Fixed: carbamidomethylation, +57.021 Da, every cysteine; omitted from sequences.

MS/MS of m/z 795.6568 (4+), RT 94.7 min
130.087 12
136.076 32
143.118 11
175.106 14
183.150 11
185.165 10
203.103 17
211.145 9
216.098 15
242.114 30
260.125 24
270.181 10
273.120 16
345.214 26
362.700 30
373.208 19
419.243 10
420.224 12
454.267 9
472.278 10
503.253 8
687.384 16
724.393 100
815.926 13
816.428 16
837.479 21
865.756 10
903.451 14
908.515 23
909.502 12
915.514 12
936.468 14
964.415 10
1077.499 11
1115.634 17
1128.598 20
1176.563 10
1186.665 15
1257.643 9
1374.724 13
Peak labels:
mz,ion
419.243,y3 +IMR
724.393,y6 +PHA
362.700,y6(2+)
837.479,y7 +L
908.515,y8 +A
1128.598,y10 +GY
1257.643,y11 +E
815.926,y14(2+) +PIY
865.756,y24(3+)
903.451,y25(3+) +L
936.468,y26(3+) +V
203.103,b2 +TT
260.125,b3 +G
373.208,b4 +I
472.278,b5 +V
242.114,b3-H2O
454.267,b5-H2O
175.106,a2
345.214,a4
183.150,int(PI-CO)
211.145,int(PI)
270.181,int(GIV)
503.253,int(PIYE)
136.076,imm Y
816.428,y14(2+)+i
Ranking:
1) TTGIVLDSGDGVTHN[Ammonia-loss]VPIYEGYALPHAIMR (35%)
Observed mass: 3178.598 Da

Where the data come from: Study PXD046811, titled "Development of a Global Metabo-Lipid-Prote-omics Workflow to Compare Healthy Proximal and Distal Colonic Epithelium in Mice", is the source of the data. Taxon: Mus musculus. The peptides come from proteins digested with trypsin. MS/MS on Q Exactive HF-X, fragmentation by HCD.